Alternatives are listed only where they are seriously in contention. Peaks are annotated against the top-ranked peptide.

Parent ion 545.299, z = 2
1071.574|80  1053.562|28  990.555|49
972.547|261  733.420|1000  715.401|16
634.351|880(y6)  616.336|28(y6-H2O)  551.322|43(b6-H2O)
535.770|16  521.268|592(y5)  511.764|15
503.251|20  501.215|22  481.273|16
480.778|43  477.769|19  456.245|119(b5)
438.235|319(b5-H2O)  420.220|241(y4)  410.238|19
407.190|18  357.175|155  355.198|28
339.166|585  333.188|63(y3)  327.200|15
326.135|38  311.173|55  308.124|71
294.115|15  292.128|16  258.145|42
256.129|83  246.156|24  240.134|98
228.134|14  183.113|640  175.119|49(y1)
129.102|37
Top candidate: PSSLALTSASR - secure, 98%
Monoisotopic mass: 1088.5826 Da
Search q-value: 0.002
Protein: Centrosomal protein of 170 kDa (CEP170, Q5SW79)
Measured neutral mass: 1088.583 Da

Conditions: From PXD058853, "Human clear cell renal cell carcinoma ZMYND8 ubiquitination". The sample was prepared from Homo sapiens. Cleavage enzyme: trypsin. Data acquired on LTQ Orbitrap Elite. Processing: isotope clusters collapsed and converted to charge 1; other peaks left as measured.